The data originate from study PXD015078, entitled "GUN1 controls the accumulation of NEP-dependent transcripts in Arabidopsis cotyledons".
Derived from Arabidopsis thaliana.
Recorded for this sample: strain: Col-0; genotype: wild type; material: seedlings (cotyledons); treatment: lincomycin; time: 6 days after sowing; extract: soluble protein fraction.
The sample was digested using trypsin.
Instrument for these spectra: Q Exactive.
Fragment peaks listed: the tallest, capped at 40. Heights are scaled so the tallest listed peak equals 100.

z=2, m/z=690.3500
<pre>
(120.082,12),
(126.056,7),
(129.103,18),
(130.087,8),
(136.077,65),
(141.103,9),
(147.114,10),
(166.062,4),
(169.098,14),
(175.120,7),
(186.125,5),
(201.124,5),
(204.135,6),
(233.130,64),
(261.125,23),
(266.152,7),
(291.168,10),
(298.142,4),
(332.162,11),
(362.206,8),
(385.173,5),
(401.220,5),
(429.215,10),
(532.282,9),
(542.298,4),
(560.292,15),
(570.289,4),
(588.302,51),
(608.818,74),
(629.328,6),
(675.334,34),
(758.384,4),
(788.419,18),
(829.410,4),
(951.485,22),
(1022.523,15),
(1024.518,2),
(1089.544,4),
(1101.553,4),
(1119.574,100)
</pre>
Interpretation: YPPAYLSPEASGK
Reliability: firm
Monoisotopic mass: 1378.6769 Da; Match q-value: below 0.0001; Observed mass: 1378.685 Da; Stretches of unproven order: P8-E9
What each peak is: 147.114 -> y1 +K, 204.135 -> y2 +G, 291.168 -> y3 +S, 362.206 -> y4 +A, 588.302 -> y6 +PE, 675.334 -> y7 +S, 788.419 -> y8 +L, 951.485 -> y9 +Y, 1022.523 -> y10 +A, 1119.574 -> y11 +P, 560.292 -> y11++, 608.818 -> y12++ +P, 261.125 -> b2 +YP, 429.215 -> b4 +PA, 129.103 -> y1-H2O, 130.087 -> y1-NH3, 186.125 -> y2-H2O, 570.289 -> y6-H2O, 233.130 -> a2, 401.220 -> a4, 141.103 -> PA-CO internal, 169.098 -> PA internal, 201.124 -> LS internal, 266.152 -> PPA internal, 298.142 -> PEA internal, 332.162 -> PAY internal, 385.173 -> SPEA internal, 532.282 -> PAYLS internal, 542.298 -> PPAYL internal, 136.077 -> immonium Y